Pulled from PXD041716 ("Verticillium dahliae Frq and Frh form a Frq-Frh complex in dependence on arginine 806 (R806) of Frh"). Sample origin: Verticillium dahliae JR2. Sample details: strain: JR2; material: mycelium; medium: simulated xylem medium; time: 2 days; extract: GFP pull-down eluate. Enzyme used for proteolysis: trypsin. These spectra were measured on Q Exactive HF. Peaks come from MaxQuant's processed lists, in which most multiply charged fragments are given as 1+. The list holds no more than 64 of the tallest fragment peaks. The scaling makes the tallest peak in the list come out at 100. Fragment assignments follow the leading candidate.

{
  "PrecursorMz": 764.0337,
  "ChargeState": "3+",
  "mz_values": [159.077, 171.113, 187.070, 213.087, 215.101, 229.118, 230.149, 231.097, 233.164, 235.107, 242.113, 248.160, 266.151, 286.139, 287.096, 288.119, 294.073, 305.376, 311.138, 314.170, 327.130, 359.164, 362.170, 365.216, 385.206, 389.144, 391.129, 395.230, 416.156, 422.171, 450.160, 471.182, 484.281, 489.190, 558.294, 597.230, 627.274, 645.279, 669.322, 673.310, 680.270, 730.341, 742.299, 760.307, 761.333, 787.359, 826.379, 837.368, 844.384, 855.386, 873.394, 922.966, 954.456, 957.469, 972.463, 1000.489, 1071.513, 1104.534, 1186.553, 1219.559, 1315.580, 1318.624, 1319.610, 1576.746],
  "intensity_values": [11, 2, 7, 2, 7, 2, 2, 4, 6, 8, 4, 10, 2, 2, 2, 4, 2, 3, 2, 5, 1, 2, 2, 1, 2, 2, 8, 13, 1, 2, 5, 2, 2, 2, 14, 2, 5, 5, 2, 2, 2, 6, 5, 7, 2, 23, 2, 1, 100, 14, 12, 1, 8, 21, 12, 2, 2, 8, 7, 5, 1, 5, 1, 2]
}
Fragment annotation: y2 +TK (248.160) | y3 +F (395.230) | y4 +Y (558.294) | y5 +D (673.310) | y6 +G (730.341) | y7 +G (787.359) | y8 +G (844.384) | y9 +I (957.469) | y10 +F (1104.534) | y11 +D (1219.559) | y12 +V (1318.624) | b2 +DA (187.070) | b3 +T (288.119) | b6 +GGS (489.190) | b8 +GV (645.279) | b9 +D (760.307) | b10 +L (873.394) | b11 +V (972.463) | b12 +V (1071.513) | b13 +D (1186.553) | y2-H2O (230.149) | y8-H2O (826.379) | b4-H2O (327.130) | b6-H2O (471.182) | b8-H2O (627.274) | b9-H2O (742.299) | b10-H2O (855.386) | b11-H2O (954.456) | a2 (159.077) | internal-IG (171.113) | internal-VD (215.101) | internal-DL (229.118) | internal-GGGD (287.096) | internal-YF (311.138) | internal-VVD (314.170) | internal-VDF (362.170) | internal-GVDL (385.206)
Best match: DATGGSGVDLVVDFIGGGDYFTK
Match probability: 99%
Calculated monoisotopic mass: 2289.0801 Da
Cleavages seen: 17 of 22
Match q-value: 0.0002
Measured neutral mass: 2289.079 Da